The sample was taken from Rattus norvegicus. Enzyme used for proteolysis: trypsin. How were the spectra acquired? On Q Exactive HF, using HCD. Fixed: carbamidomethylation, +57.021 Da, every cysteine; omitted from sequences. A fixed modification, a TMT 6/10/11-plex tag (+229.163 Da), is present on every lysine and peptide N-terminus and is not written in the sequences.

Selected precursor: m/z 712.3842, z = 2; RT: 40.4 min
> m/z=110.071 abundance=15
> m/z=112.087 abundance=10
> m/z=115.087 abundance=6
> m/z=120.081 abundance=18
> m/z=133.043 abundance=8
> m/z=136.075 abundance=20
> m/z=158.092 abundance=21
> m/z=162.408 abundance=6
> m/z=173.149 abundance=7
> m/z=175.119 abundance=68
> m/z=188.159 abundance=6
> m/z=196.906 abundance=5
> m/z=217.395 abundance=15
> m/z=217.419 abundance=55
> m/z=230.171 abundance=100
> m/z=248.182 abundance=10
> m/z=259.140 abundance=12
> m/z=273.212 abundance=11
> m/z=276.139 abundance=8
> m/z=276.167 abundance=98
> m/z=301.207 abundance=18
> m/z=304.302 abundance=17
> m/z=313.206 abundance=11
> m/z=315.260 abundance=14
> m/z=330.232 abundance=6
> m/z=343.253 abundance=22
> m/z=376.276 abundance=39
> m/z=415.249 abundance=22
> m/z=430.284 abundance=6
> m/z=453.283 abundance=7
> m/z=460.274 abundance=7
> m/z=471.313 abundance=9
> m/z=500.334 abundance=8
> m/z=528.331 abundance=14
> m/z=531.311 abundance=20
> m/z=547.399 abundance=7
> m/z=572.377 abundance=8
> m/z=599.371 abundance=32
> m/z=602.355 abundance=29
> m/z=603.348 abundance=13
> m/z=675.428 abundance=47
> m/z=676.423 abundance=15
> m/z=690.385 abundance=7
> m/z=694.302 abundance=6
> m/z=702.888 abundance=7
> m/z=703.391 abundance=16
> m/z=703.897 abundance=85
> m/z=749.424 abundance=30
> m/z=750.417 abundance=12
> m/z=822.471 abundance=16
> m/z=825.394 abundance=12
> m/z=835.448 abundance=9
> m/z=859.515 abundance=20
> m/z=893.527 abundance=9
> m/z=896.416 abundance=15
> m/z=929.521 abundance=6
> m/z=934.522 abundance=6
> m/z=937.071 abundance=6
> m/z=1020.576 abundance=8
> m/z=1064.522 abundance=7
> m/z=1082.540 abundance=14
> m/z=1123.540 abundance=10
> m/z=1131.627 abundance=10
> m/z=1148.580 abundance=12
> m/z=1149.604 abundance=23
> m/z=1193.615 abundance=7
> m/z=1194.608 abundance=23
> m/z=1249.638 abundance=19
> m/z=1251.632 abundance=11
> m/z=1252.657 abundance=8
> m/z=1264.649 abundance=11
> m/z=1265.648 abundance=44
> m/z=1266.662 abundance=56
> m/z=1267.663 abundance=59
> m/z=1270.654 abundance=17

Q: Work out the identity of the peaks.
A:
175.119	y1 +R
276.167	y2 +T
825.394	y6
896.416	y7 +A
1123.540	y9 +NI
301.207	b1 +A
415.249	b2 +N
528.331	b3 +I
599.371	b4 +A
859.515	b6 +IF
1148.580	b8 +CE
1249.638	b9 +T
158.092	y1-17
259.140	y2-17
694.302	y5-18
273.212	a1
500.334	a3
112.087	Imm-R-17
120.081	Imm-F
133.043	Imm-C(cam)
230.171	whole tag

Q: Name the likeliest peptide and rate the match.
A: ANIAIFCETR 0.99

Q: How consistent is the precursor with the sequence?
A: We calculate m/z 712.3819, so the error is +3.2 ppm.